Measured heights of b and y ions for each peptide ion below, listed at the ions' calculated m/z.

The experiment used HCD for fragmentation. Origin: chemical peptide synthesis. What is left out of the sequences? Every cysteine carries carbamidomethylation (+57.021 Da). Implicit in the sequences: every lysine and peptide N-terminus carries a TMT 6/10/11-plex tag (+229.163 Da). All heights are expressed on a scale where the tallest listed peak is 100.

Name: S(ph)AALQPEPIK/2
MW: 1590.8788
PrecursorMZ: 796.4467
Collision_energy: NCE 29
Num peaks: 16
376.276 42 y(1)
397.169 16 b(1)
468.206 5 b(2)
489.360 3 y(2)
539.243 18 b(3)
586.413 77 y(3)
652.327 23 b(4)
715.455 4 y(4)
780.385 43 b(5)
812.508 100 y(5)
940.567 9 y(6)
1006.481 7 b(7)
1053.651 9 y(7)
1124.688 5 y(8)
1195.725 7 y(9)
1216.618 3 b(9)

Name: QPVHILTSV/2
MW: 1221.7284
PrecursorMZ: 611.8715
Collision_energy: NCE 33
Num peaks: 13
205.118 4 y(2)
306.166 3 y(3)
346.208 100 b(4)^2+
358.229 5 b(1)
402.750 56 b(5)^2+
419.250 1 y(4)
459.292 25 b(6)^2+
509.816 11 b(7)^2+
553.332 5 b(8)^2+
554.350 16 b(3)
691.409 18 b(4)
804.493 6 b(5)
917.577 2 b(6)

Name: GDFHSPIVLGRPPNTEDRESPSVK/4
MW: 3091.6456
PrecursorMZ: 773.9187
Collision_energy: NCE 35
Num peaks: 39
287.192 8 b(1)
330.218 15 y(4)^2+
343.677 31 b(4)^2+
376.276 92 y(1)
387.193 46 b(5)^2+
402.219 100 b(2)
435.719 15 b(6)^2+
475.344 23 y(2)
492.261 38 b(7)^2+
516.306 77 y(7)^2+
541.795 15 b(8)^2+
549.287 54 b(3)
562.376 15 y(3)
573.819 46 y(8)^2+
598.337 8 b(9)^2+
659.429 54 y(4)
686.346 54 b(4)
704.899 38 b(11)^2+
740.057 8 b(18)^3+
746.461 31 y(5)
753.425 38 b(12)^2+
773.378 62 b(5)
794.412 23 y(12)^2+
803.110 23 y(20)^3+
842.939 92 y(13)^2+
848.796 15 y(21)^3+
875.504 31 y(6)
897.819 23 y(22)^3+
906.466 8 b(23)^3+
949.500 15 y(15)^2+
974.018 15 b(16)^2+
983.515 15 b(7)
1006.042 8 y(16)^2+
1031.531 31 b(17)^2+
1082.583 46 b(8)
1146.632 8 y(8)
1160.645 23 y(19)^2+
1195.667 15 b(9)
1204.161 15 y(20)^2+

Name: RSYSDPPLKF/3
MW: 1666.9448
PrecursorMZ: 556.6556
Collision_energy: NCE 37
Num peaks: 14
237.155 1 b(2)^2+
362.203 2 b(4)^2+
367.244 1 y(4)^2+
386.271 1 b(1)
415.771 4 y(5)^2+
419.716 100 b(5)^2+
468.243 4 b(6)^2+
516.769 1 b(7)^2+
523.344 9 y(2)
636.428 5 y(3)
723.399 1 b(4)
733.481 14 y(4)
830.534 27 y(5)
838.426 9 b(5)

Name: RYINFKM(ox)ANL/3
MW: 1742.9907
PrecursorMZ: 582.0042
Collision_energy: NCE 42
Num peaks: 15
132.102 32 y(1)
193.639 65 b(1)^2+
246.145 50 y(2)
275.171 24 b(2)^2+
317.182 5 y(3)
331.713 17 b(3)^2+
386.271 61 b(1)
388.734 71 b(4)^2+
462.269 36 b(5)^2+
549.335 41 b(2)
640.898 100 b(6)^2+
662.419 27 b(3)
714.415 14 b(7)^2+
776.462 39 b(4)
923.530 48 b(5)

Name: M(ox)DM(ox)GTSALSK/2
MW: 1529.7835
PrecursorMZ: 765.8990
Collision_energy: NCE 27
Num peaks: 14
376.276 51 y(1)
377.206 42 b(1)
463.308 66 y(2)
492.233 100 b(2)
576.392 29 y(3)
639.268 15 b(3)
647.429 18 y(4)
797.337 9 b(5)
835.509 11 y(6)
892.530 20 y(7)
955.406 5 b(7)
1039.566 41 y(8)
1068.490 9 b(8)
1154.592 11 y(9)

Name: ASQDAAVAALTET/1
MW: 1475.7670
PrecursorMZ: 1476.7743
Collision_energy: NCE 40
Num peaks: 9
301.207 22 b(1)
388.239 14 b(2)
516.298 10 b(3)
631.325 100 b(4)
702.362 50 b(5)
773.399 48 b(6)
872.468 20 b(7)
943.505 11 b(8)
1014.542 3 b(9)

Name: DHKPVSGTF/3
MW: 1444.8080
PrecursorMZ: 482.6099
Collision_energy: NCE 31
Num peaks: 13
166.086 29 y(1)
241.632 4 b(2)^2+
267.134 8 y(2)
345.197 10 b(1)
420.261 100 b(3)^2+
468.787 5 b(4)^2+
482.256 6 b(2)
518.321 25 b(5)^2+
561.837 14 b(6)^2+
590.348 33 b(7)^2+
607.309 3 y(6)
640.872 11 b(8)^2+
839.514 1 b(3)

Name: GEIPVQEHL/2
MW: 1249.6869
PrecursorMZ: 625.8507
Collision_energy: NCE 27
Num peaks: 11
269.161 67 y(2)
287.192 2 b(1)
398.203 18 y(3)
416.234 9 b(2)
526.262 8 y(4)
529.318 47 b(3)
560.303 100 b(8)^2+
722.383 13 y(6)
725.440 32 b(5)
853.498 30 b(6)
982.541 70 b(7)

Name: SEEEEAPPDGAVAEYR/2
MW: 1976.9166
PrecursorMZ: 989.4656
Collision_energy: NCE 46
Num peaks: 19
175.119 100 y(1)
317.202 47 b(1)
338.182 92 y(2)
446.245 66 b(2)
467.225 7 y(3)
538.262 15 y(4)
573.283 1 y(11)^2+
575.287 77 b(3)
637.330 5 y(5)
704.330 93 b(4)
708.367 4 y(6)
765.389 85 y(7)
833.373 92 b(5)
880.416 5 y(8)
904.410 41 b(6)
977.469 5 y(9)
1001.462 2 b(7)
1074.521 10 y(10)
1145.559 5 y(11)

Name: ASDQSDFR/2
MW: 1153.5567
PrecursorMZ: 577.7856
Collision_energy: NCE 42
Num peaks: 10
175.119 23 y(1)
301.207 10 b(1)
322.187 100 y(2)
388.239 7 b(2)
503.266 27 b(3)
631.325 5 b(4)
652.305 13 y(5)
718.357 4 b(5)
833.384 30 b(6)
854.364 3 y(7)

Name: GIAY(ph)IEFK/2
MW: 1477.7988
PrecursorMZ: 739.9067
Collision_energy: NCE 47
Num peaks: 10
287.192 100 b(1)
376.276 37 y(1)
400.276 66 b(2)
471.313 74 b(3)
523.344 27 y(2)
652.387 13 y(3)
714.343 33 b(4)
765.471 6 y(4)
827.427 6 b(5)
956.469 5 b(6)

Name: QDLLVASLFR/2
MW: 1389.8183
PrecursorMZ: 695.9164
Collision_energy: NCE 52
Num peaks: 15
175.119 39 y(1)
297.174 2 y(5)^2+
322.187 7 y(2)
358.229 17 b(1)
435.271 3 y(3)
473.256 100 b(2)
522.303 3 y(4)
586.340 57 b(3)
593.341 3 y(5)
692.409 2 y(6)
699.424 45 b(4)
798.492 11 b(5)
805.493 1 y(7)
869.529 3 b(6)
918.577 4 y(8)

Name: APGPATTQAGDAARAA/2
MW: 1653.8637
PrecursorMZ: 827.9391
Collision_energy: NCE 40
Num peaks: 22
301.207 93 b(1)
317.193 5 y(3)
388.230 14 y(4)
398.260 7 b(2)
455.282 17 b(3)
459.267 100 y(5)
623.371 10 b(5)
631.316 10 y(7)
677.839 8 y(15)^2+
702.353 14 y(8)
724.419 7 b(6)
747.897 5 b(14)^2+
825.467 5 b(7)
830.411 12 y(9)
931.459 21 y(10)
953.525 5 b(8)
1032.507 17 y(11)
1103.544 5 y(12)
1196.611 5 b(11)
1200.597 8 y(13)
1257.618 12 y(14)
1354.671 56 y(15)